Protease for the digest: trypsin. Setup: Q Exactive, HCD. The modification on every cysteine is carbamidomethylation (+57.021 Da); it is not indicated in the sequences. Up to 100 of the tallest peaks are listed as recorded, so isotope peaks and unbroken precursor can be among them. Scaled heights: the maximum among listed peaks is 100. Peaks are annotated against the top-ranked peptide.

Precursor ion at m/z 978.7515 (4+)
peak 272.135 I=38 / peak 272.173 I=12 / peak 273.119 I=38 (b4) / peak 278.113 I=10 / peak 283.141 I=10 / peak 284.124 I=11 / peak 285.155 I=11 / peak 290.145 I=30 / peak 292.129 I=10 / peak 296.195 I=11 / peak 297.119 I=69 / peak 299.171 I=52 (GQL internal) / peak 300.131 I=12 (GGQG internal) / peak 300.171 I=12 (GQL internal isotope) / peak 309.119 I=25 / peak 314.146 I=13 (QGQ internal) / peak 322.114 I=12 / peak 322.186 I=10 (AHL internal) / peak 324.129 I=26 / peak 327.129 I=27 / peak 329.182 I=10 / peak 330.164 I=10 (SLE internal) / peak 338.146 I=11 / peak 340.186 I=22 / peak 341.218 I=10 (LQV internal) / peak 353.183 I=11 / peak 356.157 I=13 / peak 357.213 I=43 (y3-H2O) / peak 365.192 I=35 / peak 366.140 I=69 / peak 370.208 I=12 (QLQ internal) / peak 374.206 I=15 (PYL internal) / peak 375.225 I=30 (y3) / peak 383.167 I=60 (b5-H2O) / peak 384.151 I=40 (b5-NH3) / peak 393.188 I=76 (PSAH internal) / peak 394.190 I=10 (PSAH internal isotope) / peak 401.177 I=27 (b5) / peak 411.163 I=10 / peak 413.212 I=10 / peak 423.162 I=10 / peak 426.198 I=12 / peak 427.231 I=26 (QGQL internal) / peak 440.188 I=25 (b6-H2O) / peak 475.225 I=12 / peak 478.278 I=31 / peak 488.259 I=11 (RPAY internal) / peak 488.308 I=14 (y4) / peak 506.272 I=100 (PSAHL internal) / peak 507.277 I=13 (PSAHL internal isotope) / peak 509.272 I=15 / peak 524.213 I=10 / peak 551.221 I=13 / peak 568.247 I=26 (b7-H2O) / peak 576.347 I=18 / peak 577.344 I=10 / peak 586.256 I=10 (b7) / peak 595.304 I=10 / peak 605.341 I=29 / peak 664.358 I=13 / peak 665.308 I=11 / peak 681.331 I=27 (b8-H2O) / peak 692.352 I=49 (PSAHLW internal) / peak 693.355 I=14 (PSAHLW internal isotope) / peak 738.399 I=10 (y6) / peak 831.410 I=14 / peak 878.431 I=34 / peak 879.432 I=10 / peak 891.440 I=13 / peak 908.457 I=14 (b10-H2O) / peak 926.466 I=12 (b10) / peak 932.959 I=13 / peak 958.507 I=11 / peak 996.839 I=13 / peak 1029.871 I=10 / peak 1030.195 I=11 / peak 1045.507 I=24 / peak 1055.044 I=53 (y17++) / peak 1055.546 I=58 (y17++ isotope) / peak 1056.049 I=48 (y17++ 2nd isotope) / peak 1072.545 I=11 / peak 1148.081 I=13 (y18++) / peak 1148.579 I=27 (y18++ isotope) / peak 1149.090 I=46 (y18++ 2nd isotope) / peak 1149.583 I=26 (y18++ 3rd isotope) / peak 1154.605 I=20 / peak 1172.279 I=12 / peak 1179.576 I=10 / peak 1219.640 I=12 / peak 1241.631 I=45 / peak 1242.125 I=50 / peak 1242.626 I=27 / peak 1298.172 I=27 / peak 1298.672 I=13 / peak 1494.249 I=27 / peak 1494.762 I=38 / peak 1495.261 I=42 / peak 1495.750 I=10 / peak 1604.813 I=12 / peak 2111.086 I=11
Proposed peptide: GTGGQGQLQVPSAHLWWPYLMHERPAYLYSLEVK
Confidence in the match: fairly high
Modified residues: none | Elemental formula: C182H267N47O48S | Calculated monoisotopic mass: 3910.9617 Da | Share of listed intensity explained: 48% | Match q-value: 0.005 | Precursor neutral mass: 3910.977 Da